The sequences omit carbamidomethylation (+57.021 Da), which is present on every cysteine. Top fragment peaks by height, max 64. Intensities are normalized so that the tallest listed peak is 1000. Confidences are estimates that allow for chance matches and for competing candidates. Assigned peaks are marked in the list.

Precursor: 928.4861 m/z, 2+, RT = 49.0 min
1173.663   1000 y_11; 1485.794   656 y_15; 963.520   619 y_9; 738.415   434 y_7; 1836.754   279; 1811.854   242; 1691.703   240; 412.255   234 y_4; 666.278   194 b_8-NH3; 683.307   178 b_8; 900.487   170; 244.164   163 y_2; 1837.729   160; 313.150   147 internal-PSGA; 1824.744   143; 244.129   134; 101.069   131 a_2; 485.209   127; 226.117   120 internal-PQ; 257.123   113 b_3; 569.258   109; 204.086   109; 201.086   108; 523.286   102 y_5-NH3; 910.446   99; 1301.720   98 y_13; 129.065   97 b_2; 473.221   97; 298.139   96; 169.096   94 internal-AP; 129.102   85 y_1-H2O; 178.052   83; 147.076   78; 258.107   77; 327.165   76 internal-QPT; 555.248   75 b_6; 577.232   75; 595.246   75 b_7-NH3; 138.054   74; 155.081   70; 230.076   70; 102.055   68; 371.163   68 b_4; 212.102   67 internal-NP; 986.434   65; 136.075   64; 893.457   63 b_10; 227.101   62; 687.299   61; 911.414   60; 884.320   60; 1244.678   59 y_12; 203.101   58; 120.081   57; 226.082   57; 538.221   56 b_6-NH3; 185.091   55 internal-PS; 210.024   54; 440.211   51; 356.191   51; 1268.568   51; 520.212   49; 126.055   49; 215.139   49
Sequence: GAQNPSGAPLPQPTQPAPK
Conf.: 99%
Modifications: none
Calculated monoisotopic mass: 1854.9588 Da
Explained intensity: 58%
Bond coverage: 10 of 18
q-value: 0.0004
Measured neutral mass: 1854.958 Da
Residues the ladder does not order: G1-A2, P5-S6, P9-L10, P11-Q12, P13-Q15, P16-A17, P18-K19

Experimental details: The sample is from Mus musculus. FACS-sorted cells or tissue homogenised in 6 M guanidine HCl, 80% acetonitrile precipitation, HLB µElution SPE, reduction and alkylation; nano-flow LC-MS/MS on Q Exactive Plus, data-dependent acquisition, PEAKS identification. No digest: the peptides were measured without adding a protease.